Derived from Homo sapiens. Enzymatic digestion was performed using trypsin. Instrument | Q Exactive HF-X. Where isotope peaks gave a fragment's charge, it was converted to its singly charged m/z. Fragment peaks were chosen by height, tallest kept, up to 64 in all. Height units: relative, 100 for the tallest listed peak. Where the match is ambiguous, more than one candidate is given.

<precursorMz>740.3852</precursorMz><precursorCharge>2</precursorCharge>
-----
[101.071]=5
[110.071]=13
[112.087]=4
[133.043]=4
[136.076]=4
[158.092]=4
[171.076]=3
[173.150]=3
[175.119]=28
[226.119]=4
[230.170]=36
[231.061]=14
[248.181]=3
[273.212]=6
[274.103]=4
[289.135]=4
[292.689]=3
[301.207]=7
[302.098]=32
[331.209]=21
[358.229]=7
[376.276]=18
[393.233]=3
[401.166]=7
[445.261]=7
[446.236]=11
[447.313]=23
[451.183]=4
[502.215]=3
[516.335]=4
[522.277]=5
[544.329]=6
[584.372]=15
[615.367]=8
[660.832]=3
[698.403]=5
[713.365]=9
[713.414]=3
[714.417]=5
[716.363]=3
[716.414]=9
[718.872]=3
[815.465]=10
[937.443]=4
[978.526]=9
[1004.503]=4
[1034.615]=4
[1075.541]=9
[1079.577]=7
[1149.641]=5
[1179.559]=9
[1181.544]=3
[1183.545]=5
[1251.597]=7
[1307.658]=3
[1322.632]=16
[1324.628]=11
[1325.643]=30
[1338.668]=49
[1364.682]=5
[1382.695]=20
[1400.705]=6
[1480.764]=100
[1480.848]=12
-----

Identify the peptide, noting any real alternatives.
[+229.1629]-AGSVATC[+57.0215]QAVMR (high, 99%)

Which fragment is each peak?
101.07 = imm(Q), 112.09 = imm(R-NH3), 133.04 = imm(C(cam)), 158.09 = y1-NH3, 175.12 = y1, 230.17 = intact tag, 273.21 = a1, 289.14 = y2-NH3, 301.21 = b1, 358.23 = b2, 445.26 = b3, 516.34 = a4, 544.33 = b4, 615.37 = b5, 698.40 = b6-H2O, 716.41 = b6, 1004.50 = b8, 1075.54 = b9, 1179.56 = y11

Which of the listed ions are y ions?
y1 and y11.

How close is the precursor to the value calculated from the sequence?
theoretical_mz=740.3841; error=+1.5 ppm.